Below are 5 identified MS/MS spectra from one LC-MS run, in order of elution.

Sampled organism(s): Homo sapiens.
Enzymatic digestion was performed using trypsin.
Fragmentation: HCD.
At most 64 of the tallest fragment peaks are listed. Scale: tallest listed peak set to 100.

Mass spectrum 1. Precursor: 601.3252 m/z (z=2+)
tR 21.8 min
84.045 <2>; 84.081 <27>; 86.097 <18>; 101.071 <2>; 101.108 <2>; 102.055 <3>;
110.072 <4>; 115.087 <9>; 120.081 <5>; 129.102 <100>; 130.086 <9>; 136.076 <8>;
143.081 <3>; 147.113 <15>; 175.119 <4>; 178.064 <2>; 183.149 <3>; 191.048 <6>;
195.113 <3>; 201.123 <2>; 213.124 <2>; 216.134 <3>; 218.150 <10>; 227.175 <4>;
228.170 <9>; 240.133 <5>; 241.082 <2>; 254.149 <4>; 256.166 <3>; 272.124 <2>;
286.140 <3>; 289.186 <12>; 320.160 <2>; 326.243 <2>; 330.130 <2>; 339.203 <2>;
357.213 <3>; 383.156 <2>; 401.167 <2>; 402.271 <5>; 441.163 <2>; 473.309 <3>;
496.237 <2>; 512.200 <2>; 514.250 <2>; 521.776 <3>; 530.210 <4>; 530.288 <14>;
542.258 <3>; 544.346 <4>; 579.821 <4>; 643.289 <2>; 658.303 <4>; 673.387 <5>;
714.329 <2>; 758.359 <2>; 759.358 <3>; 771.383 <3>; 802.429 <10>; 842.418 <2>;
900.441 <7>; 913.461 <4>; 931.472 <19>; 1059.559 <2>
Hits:
* (carb)-VKEEEAALAAK (confidence 99%)
From protein: Periplakin (PPL, O60437); Organism: Homo sapiens; Neutral mass: 1200.636 Da
Assignments: immonium E-H2O = 84.045, immonium K-NH3 = 84.081, immonium L/I = 86.097, immonium K = 101.108, immonium E = 102.055, a1 = 115.087, y1-H2O = 129.102, y1-NH3 = 130.086, b1 = 143.081, y1 = 147.113, y2-NH3 = 201.123, y2 = 218.150, b2-NH3 = 254.149, internal AAL = 256.166, internal EAA = 272.124, y3 = 289.186, internal EEA = 330.130, internal EEAA = 401.167, y4 = 402.271, y5 = 473.309, y10-NH3(2+) = 521.776, y10(2+) = 530.288, y6 = 544.346, b5 = 658.303, y7 = 673.387, y8 = 802.429, b8 = 913.461, y9 = 931.472, y10 = 1059.559

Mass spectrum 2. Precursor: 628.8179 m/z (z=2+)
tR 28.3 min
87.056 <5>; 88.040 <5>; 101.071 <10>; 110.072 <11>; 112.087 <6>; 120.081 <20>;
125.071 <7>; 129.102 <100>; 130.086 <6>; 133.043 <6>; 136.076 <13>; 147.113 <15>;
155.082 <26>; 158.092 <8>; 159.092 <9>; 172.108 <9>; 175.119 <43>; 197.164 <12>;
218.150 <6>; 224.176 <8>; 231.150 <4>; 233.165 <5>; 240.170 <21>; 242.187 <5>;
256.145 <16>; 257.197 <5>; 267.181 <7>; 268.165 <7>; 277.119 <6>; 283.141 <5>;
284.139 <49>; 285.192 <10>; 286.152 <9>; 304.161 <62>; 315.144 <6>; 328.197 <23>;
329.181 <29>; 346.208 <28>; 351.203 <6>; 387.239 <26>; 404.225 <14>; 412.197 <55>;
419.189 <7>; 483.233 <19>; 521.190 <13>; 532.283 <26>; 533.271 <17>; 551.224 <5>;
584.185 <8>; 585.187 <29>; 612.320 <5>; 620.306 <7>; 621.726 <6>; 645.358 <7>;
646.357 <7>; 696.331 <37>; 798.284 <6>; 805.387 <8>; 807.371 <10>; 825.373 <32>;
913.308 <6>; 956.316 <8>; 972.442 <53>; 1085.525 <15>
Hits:
* (carb)-KIFEYETQR (confidence 99%)
From protein: Emerin (EMD, P50402); Organism: Homo sapiens; Neutral mass: 1255.621 Da
Assignments: immonium Q = 101.071, immonium R-NH3 = 112.087, immonium F = 120.081, immonium Y = 136.076, y1-NH3 = 158.092, b1 = 172.108, y1 = 175.119, a2 = 257.197, b2-H2O = 267.181, b2-NH3 = 268.165, b2 = 285.192, y2-NH3 = 286.152, y3 = 404.225, y4 = 533.271, p-NH3(2+) = 620.306, y5 = 696.331, y6 = 825.373, y7 = 972.442, y8 = 1085.525

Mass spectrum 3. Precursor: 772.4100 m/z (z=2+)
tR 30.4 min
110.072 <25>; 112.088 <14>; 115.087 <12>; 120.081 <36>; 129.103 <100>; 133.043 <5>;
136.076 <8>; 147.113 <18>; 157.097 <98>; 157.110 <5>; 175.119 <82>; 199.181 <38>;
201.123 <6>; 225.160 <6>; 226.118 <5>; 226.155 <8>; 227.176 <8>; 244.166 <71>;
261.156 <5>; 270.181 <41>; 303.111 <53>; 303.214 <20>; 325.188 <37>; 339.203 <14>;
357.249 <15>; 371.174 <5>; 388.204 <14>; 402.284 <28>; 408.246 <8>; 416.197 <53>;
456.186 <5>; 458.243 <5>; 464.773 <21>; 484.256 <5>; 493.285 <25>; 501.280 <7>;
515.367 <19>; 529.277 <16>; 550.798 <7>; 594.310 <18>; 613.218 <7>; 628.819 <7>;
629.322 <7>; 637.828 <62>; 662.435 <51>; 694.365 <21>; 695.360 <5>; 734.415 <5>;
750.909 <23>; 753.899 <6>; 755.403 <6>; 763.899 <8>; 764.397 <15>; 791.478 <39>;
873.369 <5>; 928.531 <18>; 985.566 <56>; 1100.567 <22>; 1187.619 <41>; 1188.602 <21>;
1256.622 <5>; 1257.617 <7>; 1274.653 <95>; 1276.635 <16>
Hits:
* (carb)-LISSDGHEFIVKR (confidence 90%)
From protein: Elongin-C (ELOC, Q15369); Organism: Homo sapiens; Neutral mass: 1542.805 Da
Assignments: immonium H = 110.072, immonium R-NH3 = 112.088, immonium F = 120.081, a1 = 129.103, b1 = 157.097, y1-H2O = 157.110, y1 = 175.119, internal IS = 201.123, b2 = 270.181, y2 = 303.214, b3-H2O = 339.203, y3 = 402.284, y7(2+) = 464.773, y8(2+) = 493.285, y4 = 515.367, y9(2+) = 550.798, y10(2+) = 594.310, y11-H2O(2+) = 628.819, y11-NH3(2+) = 629.322, y11(2+) = 637.828, y5 = 662.435, y12(2+) = 694.365, p-NH3(2+) = 763.899, p-NH3(2+) M+1 = 764.397, y6 = 791.478, y7 = 928.531, y8 = 985.566, y10 = 1187.619, y11-NH3 = 1257.617, y11 = 1274.653

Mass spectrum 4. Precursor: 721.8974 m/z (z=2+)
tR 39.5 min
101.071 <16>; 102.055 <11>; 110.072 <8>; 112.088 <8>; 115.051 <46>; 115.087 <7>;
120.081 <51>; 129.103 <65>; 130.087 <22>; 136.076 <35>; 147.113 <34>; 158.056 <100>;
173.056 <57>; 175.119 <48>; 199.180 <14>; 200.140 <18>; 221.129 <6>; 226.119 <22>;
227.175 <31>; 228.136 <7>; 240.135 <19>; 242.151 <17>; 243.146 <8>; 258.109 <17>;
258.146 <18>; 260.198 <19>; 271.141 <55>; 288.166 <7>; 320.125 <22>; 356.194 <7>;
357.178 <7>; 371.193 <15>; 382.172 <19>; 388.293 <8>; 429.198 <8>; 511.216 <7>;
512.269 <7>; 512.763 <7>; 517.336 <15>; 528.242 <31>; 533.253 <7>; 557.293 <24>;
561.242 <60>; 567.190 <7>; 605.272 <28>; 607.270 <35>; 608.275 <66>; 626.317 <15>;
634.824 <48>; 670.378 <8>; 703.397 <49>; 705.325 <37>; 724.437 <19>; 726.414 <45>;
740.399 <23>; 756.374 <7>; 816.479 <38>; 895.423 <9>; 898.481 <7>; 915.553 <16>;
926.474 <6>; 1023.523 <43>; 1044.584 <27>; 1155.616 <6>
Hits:
* (carb)-NLQEVLGEEKLK (confidence 99%)
From protein: Tyrosine--tRNA ligase, cytoplasmic (YARS1, P54577); Organism: Homo sapiens; Neutral mass: 1441.780 Da
Assignments: immonium Q = 101.071, immonium E = 102.055, y1-H2O = 129.103, y1-NH3 = 130.087, y1 = 147.113, b1 = 158.056, a2 = 243.146, y2 = 260.198, b2 = 271.141, internal QEV = 357.178, internal LQE = 371.193, b3-NH3 = 382.172, y3 = 388.293, internal LGEE = 429.198, b4-NH3 = 511.216, y4 = 517.336, b4 = 528.242, y6 = 703.397, b6 = 740.399, y7 = 816.479, y8 = 915.553, y9 = 1044.584, y10-NH3 = 1155.616

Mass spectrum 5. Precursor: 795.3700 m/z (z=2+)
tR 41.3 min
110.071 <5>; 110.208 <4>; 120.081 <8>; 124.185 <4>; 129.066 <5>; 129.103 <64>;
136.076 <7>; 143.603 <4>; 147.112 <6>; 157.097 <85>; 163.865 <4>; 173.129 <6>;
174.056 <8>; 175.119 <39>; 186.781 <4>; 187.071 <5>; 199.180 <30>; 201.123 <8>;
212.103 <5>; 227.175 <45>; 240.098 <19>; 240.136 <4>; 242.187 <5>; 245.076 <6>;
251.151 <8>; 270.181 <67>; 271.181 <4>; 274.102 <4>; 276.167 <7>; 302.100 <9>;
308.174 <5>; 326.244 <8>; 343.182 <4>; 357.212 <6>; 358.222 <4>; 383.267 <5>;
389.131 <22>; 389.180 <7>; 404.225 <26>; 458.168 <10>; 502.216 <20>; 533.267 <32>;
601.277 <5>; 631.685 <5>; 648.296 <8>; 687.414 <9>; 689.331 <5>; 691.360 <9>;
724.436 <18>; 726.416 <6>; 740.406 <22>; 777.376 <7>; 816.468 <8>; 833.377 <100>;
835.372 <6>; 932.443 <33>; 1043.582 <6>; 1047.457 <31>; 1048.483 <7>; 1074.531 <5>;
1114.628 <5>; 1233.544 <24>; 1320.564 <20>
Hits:
* (carb)-LLSGEDVGQDEGATR (confidence 90%)
From protein: Spectrin beta chain, erythrocytic (SPTB, P11277); Organism: Homo sapiens; Neutral mass: 1588.725 Da
Assignments: internal GA = 129.066, a1 = 129.103, b1 = 157.097, internal LS-CO = 173.129, y1 = 175.119, internal GE = 187.071, internal LS = 201.123, a2 = 242.187, internal ED = 245.076, b2 = 270.181, internal SGE = 274.102, y2 = 276.167, internal GED = 302.100, b3 = 357.212, internal SGED = 389.131, y4 = 404.225, y5 = 533.267, y6 = 648.296, y8 = 833.377, y9 = 932.443, y10 = 1047.457, y12 = 1233.544, y13 = 1320.564